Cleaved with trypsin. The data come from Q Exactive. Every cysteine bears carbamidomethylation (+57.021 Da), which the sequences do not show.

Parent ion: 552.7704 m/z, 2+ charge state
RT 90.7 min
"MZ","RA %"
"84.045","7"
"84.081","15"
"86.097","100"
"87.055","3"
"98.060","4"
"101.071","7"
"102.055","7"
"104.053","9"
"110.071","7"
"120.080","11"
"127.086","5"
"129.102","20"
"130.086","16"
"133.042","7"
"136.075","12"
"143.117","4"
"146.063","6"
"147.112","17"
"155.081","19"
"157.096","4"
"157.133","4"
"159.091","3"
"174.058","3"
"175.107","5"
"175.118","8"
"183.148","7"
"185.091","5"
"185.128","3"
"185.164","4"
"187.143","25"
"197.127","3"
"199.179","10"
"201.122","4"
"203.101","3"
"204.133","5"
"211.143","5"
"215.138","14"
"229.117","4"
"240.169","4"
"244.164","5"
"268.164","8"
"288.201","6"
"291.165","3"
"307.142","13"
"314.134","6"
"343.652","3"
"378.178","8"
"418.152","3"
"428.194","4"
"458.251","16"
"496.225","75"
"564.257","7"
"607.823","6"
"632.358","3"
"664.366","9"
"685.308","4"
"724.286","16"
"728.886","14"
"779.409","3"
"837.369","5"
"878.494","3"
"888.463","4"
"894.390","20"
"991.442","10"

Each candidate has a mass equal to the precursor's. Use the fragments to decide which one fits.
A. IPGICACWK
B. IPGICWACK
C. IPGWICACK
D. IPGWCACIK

B
Counting the matched b and y ions gives 9 for A, 11 for B, 9 for C and 8 for D.

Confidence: 0.99
Fragment ions:
immonium K-NH3	84.081
immonium L/I	86.097
internal PG-CO	127.086
y1-H2O	129.102
y1-NH3	130.086
immonium C(cam)	133.042
y1	147.112
internal PG	155.081
immonium W	159.091
a2	183.148
b2	211.143
a3	240.169
b3	268.164
y2	307.142
y3	378.178
internal CWA	418.152
internal PGIC	428.194
y8(2+)	496.225
y4	564.257
internal PGICWA	685.308
y5	724.286
y6	837.369
y7	894.390
y8	991.442